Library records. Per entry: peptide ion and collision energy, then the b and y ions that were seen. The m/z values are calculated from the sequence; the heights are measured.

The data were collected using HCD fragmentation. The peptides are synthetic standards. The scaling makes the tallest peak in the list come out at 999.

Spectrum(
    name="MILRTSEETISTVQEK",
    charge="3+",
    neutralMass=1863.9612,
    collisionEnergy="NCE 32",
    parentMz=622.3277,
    ions=[(147.113,100,"y1"),(245.132,150,"b2"),(276.155,90,"y2"),(358.216,10,"b3"),(404.214,130,"y3"),(416.223,70,"b7 2+"),(480.745,50,"b8 2+"),(503.282,160,"y4"),(514.317,30,"b4"),(531.268,70,"b9 2+"),(604.330,240,"y5"),(615.365,10,"b5"),(691.362,999,"y6"),(702.397,50,"b6"),(754.384,20,"y13 2+"),(804.446,190,"y7"),(810.926,280,"y14 2+"),(831.439,200,"b7"),(867.468,90,"y15 2+"),(905.494,80,"y8"),(960.482,320,"b8"),(1034.536,50,"y9"),(1061.530,380,"b9"),(1174.614,30,"b10")]
)

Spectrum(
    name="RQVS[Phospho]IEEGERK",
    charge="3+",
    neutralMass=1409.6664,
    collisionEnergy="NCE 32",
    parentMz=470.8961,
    ions=[(147.113,50,"y1"),(152.111,80,"y2 2+"),(245.143,150,"y4 2+"),(285.167,180,"b2"),(303.214,130,"y2"),(309.664,130,"y5 2+"),(374.185,100,"y6 2+"),(384.235,240,"b3"),(430.727,20,"y7 2+"),(489.278,899,"y4"),(490.216,110,"b8 2+"),(618.321,999,"y5"),(747.363,509,"y6"),(793.360,50,"b6")]
)

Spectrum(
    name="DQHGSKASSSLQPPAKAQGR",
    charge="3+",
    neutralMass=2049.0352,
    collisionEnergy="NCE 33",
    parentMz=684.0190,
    ions=[(175.119,20,"y1"),(232.140,10,"y2"),(244.093,40,"b2"),(360.199,20,"y3"),(364.214,180,"y7 2+"),(381.152,100,"b3"),(406.188,10,"b8 2+"),(412.741,999,"y8 2+"),(431.236,60,"y4"),(438.173,40,"b4"),(493.220,40,"b10 2+"),(525.205,30,"b5"),(549.762,60,"b11 2+"),(559.331,40,"y5"),(613.792,130,"b12 2+"),(630.368,60,"y6"),(653.300,40,"b6"),(662.318,30,"b13 2+"),(663.860,10,"y13 2+"),(699.378,30,"y14 2+"),(724.337,30,"b7"),(727.421,360,"y7"),(763.426,20,"y15 2+"),(806.942,20,"y16 2+"),(811.369,20,"b8"),(824.474,949,"y8"),(835.453,70,"y17 2+"),(903.982,30,"y18 2+"),(952.532,60,"y9"),(985.433,30,"b10"),(1098.517,50,"b11"),(1226.576,90,"b12")]
)

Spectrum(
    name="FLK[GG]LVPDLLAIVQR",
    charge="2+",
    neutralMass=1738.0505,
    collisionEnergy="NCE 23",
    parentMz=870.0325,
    ions=[(175.119,10,"y1"),(261.160,10,"b2"),(303.178,30,"y2"),(402.246,70,"y3"),(503.298,210,"b3"),(515.330,30,"y4"),(586.367,40,"y5"),(616.382,200,"b4"),(699.451,30,"y6"),(715.450,709,"b5"),(739.956,250,"y12 2+"),(796.498,20,"y13 2+"),(812.535,30,"y7"),(927.562,20,"y8"),(1024.615,999,"y9"),(1040.614,20,"b8"),(1123.683,240,"y10"),(1153.698,30,"b9"),(1224.735,20,"b10"),(1236.767,210,"y11"),(1337.819,40,"b11"),(1436.888,10,"b12")]
)

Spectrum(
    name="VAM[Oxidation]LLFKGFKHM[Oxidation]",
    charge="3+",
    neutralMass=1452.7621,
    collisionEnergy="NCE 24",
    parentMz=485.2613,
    ions=[(166.053,50,"y1"),(171.113,190,"b2"),(303.112,70,"y2"),(318.148,80,"b3"),(382.200,30,"y6 2+"),(455.734,60,"y7 2+"),(512.276,100,"y8 2+"),(544.316,20,"b5"),(568.818,190,"y9 2+"),(635.297,90,"y5"),(642.336,649,"y10 2+"),(644.865,20,"b11 2+"),(677.854,999,"y11 2+"),(763.392,20,"y6"),(910.460,20,"y7")]
)

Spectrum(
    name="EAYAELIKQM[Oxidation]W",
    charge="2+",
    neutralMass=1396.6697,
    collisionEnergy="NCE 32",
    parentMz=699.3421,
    ions=[(201.087,879,"b2"),(205.097,440,"y1"),(352.133,240,"y2"),(361.189,30,"y5 2+"),(364.150,629,"b3"),(435.187,150,"b4"),(480.191,190,"y3"),(564.230,150,"b5"),(608.286,999,"y4"),(677.314,160,"b6"),(721.370,569,"y5"),(790.398,40,"b7"),(834.454,380,"y6"),(963.497,300,"y7"),(1034.534,280,"y8"),(1046.552,50,"b9"),(1197.597,40,"y9")]
)

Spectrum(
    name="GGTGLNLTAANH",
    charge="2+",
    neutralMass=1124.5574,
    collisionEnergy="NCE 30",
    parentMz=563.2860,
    ions=[(156.077,180,"y1"),(216.098,60,"b3"),(270.120,150,"y2"),(273.119,70,"b4"),(341.157,140,"y3"),(386.203,90,"b5"),(412.194,230,"y4"),(427.230,40,"y8 2+"),(500.246,40,"b6"),(506.265,50,"y10 2+"),(513.242,490,"y5"),(613.330,50,"b7"),(626.326,320,"y6"),(740.369,999,"y7"),(853.453,100,"y8"),(910.474,130,"y9")]
)

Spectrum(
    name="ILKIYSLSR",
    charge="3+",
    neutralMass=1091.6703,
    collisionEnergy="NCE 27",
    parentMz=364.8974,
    ions=[(175.119,110,"y1"),(188.121,20,"y3 2+"),(227.175,70,"b2"),(262.151,410,"y2"),(355.270,220,"b3"),(375.235,310,"y3"),(433.758,559,"y7 2+"),(462.267,619,"y4"),(468.354,50,"b4"),(490.300,250,"y8 2+"),(625.330,829,"y5"),(718.450,20,"b6"),(738.414,999,"y6"),(866.509,30,"y7")]
)

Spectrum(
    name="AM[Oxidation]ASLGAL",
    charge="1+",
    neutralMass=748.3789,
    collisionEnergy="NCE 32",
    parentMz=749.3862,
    ions=[(132.102,60,"y1"),(203.139,110,"y2"),(219.080,999,"b2"),(260.160,90,"y3"),(290.117,689,"b3"),(373.245,70,"y4"),(377.149,490,"b4"),(460.277,100,"y5"),(490.233,90,"b5"),(531.314,50,"y6"),(547.254,210,"b6"),(618.292,140,"b7")]
)

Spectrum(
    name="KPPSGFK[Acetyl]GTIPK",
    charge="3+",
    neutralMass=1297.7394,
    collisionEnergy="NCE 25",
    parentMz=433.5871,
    ions=[(147.113,70,"y1"),(226.155,160,"b2"),(244.166,829,"y2"),(258.163,10,"y5 2+"),(343.216,180,"y6 2+"),(357.250,90,"y3"),(392.721,130,"b7 2+"),(410.240,20,"b4"),(416.750,80,"y7 2+"),(421.232,30,"b8 2+"),(458.297,70,"y4"),(467.261,270,"b5"),(471.756,30,"b9 2+"),(515.319,999,"y5"),(528.298,40,"b10 2+"),(537.303,80,"y10 2+"),(576.824,40,"b11 2+"),(585.830,70,"y11 2+"),(614.330,240,"b6"),(685.424,280,"y6"),(784.435,50,"b7"),(841.457,20,"b8"),(942.504,60,"b9"),(1055.588,10,"b10")]
)